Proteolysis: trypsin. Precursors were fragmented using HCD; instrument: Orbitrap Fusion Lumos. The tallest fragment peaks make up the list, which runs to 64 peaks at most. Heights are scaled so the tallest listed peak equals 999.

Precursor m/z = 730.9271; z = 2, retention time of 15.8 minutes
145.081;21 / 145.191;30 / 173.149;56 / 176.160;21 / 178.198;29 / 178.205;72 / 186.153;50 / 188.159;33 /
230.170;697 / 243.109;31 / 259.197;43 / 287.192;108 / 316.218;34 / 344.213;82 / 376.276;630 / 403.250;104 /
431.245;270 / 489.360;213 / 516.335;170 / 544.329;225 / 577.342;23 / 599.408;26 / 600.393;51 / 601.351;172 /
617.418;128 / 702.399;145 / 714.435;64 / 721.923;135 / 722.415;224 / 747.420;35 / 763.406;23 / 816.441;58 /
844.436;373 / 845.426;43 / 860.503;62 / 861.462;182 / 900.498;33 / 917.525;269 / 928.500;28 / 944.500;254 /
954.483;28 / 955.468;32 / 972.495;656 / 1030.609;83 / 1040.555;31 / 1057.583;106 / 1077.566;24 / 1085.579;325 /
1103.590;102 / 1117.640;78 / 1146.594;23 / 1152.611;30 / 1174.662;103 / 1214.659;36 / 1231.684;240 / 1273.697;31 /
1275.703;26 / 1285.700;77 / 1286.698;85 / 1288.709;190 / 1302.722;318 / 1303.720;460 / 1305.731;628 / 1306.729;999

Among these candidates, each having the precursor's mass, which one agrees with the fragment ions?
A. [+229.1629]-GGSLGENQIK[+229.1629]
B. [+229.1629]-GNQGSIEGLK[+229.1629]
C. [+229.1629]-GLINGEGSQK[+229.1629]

The peptide is [+229.1629]-GGSLGENQIK[+229.1629] (A). b and y ions with a match: 16 for A, 6 for B and 4 for C.

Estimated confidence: 99%
Peak identities:
230.17: cleaved tag
243.11: int. NQ
259.20: a1
287.19: b1
316.22: a2
344.21: b2
376.28: y1
403.25: a3
431.25: b3
489.36: y2
516.34: a4
544.33: b4
599.41: y3-H2O
600.39: y3-NH3
601.35: b5
617.42: y3
714.44: y4-NH3
721.92: prec-H2O^2+
722.42: prec-NH3^2+
816.44: a7
844.44: b7
860.50: y5
900.50: y6-NH3
917.53: y6
944.50: a8
954.48: b8-H2O
955.47: b8-NH3
972.50: b8
1030.61: y7
1057.58: a9
1085.58: b9
1117.64: y8
1174.66: y9